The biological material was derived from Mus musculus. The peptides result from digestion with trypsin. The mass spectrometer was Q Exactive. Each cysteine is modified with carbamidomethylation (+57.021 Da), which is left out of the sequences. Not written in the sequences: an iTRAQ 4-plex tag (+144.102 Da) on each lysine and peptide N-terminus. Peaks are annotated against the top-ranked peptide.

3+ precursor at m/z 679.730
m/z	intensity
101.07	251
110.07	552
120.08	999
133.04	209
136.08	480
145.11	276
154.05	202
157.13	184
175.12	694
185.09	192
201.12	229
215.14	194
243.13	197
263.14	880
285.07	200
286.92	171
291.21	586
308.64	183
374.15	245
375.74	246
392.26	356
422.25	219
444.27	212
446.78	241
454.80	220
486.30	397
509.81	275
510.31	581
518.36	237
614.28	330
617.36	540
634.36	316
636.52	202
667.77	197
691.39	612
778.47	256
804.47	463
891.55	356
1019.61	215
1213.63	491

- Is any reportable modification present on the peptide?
  No.

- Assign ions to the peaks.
  y1 at 291.21 | y2 at 392.26 | y5 at 634.36 | y6 at 691.39 | y7 at 804.47 | b2 at 518.36 | b4 at 778.47 | b5 at 891.55 | b6 at 1019.61 | b6 2+ at 510.31 | b8 2+ at 617.36 | immonium Q at 101.07 | immonium Y at 136.08 | intact tag at 145.11

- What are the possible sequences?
  TKPYIQVDIGGGQTK
Chance of being right: 99%